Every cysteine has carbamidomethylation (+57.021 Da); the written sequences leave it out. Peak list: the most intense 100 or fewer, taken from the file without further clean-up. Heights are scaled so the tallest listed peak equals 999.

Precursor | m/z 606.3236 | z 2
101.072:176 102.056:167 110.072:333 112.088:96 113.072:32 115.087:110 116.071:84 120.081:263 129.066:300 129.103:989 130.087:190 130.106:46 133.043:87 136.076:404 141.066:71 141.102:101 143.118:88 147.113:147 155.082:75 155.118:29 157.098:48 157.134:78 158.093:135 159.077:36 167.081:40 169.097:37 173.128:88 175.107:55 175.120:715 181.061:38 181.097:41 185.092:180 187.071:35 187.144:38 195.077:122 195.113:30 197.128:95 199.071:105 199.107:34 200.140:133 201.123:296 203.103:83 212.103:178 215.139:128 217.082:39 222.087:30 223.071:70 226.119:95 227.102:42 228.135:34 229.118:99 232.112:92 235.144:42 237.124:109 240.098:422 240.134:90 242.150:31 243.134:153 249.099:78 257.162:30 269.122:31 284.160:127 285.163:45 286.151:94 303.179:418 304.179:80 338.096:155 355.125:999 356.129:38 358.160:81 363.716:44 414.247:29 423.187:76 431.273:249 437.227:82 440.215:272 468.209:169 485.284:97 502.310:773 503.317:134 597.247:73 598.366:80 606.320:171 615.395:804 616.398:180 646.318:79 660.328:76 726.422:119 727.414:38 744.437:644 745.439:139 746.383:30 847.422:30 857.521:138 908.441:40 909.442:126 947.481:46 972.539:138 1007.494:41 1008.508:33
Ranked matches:
1. [-17.0265]-QQDLEIAKQR - confident, 99%
Mods: cyclisation to pyroglutamate on the N-terminus
Chemical formula: C51H86N16O18
Matched intensity: 60%
Cleavages seen: 8 of 9
Taxon: Homo sapiens
Residues the ladder does not order: Q1-Q2
Peak assignments: 175.120 is y1 +R, 303.179 is y2 +Q, 431.273 is y3 +K, 502.310 is y4 +A, 615.395 is y5 +I, 744.437 is y6 +E, 857.521 is y7 +L, 972.539 is y8 +D, 240.098 is b2 +[-17.0265]-QQ, 355.125 is b3 +D, 468.209 is b4 +L, 597.247 is b5 +E, 158.093 is y1-NH3, 286.151 is y2-NH3, 414.247 is y3-NH3, 485.284 is y4-NH3, 598.366 is y5-NH3, 726.422 is y6-H2O, 727.414 is y6-NH3, 363.716 is y6-H2O++, 222.087 is b2-H2O, 223.071 is b2-NH3, 338.096 is b3-NH3, 212.103 is a2, 440.215 is a4, 606.320 is prec++, 200.140 is internal AK, 201.123 is internal DL-CO, 215.139 is internal LE-CO, 229.118 is internal DL, 243.134 is internal LE, 257.162 is internal KQ, 358.160 is internal DLE, 101.072 is Imm-Q, 102.056 is Imm-E, 112.088 is Imm-R-NH3, 304.179 is y2 13C, 356.129 is b3 13C, 503.317 is y4 13C, 616.398 is y5 13C, 745.439 is y6 13C

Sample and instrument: The sample under study is from Homo sapiens. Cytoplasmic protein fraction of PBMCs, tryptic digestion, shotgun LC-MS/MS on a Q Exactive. Sample conditions: material: peripheral blood mononuclear cells; treatment: inflammatory stimulation; extract: cytoplasmic protein fraction; method: Q Exactive, shotgun LC-MS/MS. The proteins were cleaved with trypsin. MS/MS fragmentation: HCD.